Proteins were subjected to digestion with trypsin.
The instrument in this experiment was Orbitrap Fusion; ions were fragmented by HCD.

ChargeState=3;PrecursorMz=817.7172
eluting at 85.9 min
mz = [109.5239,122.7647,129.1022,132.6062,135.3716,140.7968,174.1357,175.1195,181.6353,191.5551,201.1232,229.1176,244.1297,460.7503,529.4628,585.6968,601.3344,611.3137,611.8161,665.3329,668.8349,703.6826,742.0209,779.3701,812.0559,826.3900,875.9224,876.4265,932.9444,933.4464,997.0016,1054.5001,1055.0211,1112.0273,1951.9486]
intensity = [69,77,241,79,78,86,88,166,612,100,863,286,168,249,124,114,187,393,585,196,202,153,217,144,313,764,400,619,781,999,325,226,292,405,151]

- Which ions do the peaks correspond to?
  - y1, 175.1195
- y5, 601.3344
- y7^2+, 460.7503
- y10^2+, 611.3137
- y11^2+, 668.8349
- y13^2+, 826.3900
- y14^2+, 875.9224
- y15^2+, 932.9444
- y16^2+, 997.0016
- y17^2+, 1054.5001
- y18^2+, 1112.0273
- b2, 229.1176
- y4-NH3^2+, 244.1297
- a2, 201.1232
- p-NH3^3+, 812.0559
- y10^2+ isotope, 611.8161
- y14^2+ isotope, 876.4265
- y15^2+ isotope, 933.4464

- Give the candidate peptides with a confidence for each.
  DLDDKNVWEDSVDRYPELSR
Probability correct: 99%

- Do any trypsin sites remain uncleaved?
  Uncut after K5 and R14; total 2.

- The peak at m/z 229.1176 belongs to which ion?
  The ion b2 accounts for m/z 229.1176: the first 2 residues (DL), charge 1+.

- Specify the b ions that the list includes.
  b2.

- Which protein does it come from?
  3-ketoacyl-CoA synthase 19 (KCS19, Q9LZ72), residues 422 to 441 (other genes whose proteins hold it: 2).